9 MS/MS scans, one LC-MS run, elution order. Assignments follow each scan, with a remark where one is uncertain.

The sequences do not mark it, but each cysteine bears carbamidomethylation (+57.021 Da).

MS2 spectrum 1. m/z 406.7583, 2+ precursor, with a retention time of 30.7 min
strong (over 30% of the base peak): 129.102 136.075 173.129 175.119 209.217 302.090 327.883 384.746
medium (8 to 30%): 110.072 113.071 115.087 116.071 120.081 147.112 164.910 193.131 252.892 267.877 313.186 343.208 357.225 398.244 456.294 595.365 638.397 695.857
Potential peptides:
- TVRIPAR [0.30]
- another sequence or form [0.70]
Peak annotations: 173.129 -> a_2; 175.119 -> y_1; 343.208 -> y_3; 357.225 -> b_3; 398.244 -> parent-NH3++; 456.294 -> y_4; 595.365 -> y_5-NH3; 638.397 -> b_6

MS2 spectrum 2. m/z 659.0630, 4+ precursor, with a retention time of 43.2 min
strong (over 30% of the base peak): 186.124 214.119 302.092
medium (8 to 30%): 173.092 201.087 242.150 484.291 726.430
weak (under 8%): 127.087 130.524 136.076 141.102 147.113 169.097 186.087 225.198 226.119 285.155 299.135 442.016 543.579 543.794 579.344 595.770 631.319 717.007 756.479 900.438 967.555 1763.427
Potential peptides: not identified

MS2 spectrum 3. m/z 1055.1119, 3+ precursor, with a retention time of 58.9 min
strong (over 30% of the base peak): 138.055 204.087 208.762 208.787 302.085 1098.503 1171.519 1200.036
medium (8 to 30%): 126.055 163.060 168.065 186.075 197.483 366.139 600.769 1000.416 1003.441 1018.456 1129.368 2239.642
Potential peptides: unidentified

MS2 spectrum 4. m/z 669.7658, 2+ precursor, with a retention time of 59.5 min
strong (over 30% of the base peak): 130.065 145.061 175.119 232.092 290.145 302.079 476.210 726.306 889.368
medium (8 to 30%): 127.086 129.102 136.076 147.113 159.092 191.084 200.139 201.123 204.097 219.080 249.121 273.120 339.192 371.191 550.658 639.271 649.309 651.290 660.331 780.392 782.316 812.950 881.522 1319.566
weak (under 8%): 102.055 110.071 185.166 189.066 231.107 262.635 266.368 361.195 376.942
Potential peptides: none found

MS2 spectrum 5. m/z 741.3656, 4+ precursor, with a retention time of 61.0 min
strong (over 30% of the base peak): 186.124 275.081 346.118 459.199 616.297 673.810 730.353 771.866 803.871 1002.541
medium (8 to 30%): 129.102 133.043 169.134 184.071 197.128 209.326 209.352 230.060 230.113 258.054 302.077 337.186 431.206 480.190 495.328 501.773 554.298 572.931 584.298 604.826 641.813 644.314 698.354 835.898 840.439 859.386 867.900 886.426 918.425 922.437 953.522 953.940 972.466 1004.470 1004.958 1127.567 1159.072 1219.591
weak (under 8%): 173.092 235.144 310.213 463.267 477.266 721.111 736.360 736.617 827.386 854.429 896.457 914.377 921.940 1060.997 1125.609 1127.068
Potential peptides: none found

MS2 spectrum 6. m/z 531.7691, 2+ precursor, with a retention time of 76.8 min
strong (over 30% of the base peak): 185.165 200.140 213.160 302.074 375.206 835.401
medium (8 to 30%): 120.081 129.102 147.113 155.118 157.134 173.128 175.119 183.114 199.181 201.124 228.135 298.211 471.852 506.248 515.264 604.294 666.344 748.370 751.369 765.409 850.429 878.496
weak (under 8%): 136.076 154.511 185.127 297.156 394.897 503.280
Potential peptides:
- NLSIEMPMK [0.90]
Peak annotations: 129.102 -> y_1-H2O; 147.113 -> y_1; 173.128 -> internal-LS-CO; 183.114 -> internal-LS-H2O; 200.140 -> a_2; 201.124 -> internal-LS; 228.135 -> b_2; 297.156 -> b_3-H2O; 375.206 -> y_3; 506.248 -> y_4; 748.370 -> y_6; 835.401 -> y_7

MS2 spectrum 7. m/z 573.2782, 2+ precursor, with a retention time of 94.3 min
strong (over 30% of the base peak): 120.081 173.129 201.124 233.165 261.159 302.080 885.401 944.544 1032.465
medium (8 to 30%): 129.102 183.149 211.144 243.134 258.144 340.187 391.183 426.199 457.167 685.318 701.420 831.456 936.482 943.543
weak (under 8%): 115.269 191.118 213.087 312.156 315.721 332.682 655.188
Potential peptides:
- LFAEFFDEK [0.85]
- another sequence or form [0.15]
Peak annotations: 120.081 -> imm(F); 129.102 -> y_1-H2O; 233.165 -> a_2; 258.144 -> y_2-H2O; 261.159 -> b_2; 391.183 -> y_3; 685.318 -> y_5; 885.401 -> y_7; 1032.465 -> y_8

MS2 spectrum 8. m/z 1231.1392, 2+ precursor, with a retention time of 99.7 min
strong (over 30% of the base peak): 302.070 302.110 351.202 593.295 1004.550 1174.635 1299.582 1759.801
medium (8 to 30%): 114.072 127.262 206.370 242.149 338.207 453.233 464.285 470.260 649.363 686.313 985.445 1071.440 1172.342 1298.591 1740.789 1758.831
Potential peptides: none found

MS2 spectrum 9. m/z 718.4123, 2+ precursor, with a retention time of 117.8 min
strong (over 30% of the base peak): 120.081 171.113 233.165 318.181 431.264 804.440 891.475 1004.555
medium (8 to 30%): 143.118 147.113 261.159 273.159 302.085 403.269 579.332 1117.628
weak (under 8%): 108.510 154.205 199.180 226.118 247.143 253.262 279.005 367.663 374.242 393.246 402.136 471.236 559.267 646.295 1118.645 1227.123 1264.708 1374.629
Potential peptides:
- AVFIISPQWFVK isolated at M+1 [0.90]
Peak annotations: 120.081 -> imm(F); 143.118 -> a_2; 147.113 -> y_1; 171.113 -> b_2; 226.118 -> internal-PQ; 233.165 -> internal-FI-CO; 247.143 -> internal-VF; 261.159 -> internal-FI; 318.181 -> b_3; 374.242 -> internal-FII; 393.246 -> y_3; 403.269 -> a_4; 431.264 -> b_4; 559.267 -> internal-PQWF; 579.332 -> y_4; 804.440 -> y_6; 891.475 -> y_7; 1004.555 -> y_8; 1264.708 -> y_10

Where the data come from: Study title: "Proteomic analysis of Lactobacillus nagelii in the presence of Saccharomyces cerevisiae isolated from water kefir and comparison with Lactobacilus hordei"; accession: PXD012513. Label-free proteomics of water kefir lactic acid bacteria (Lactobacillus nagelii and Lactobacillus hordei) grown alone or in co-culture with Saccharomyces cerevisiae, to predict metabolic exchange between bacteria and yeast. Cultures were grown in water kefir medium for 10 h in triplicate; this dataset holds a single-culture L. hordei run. The sample: organism: Liquorilactobacillus hordei; strain: TMW 1.1822; material: whole culture cells; treatment: none (single culture); time: 10 hour; medium: water kefir medium. Protein digestion was performed with trypsin. Acquisition details: instrument Q Exactive HF, fragmentation HCD.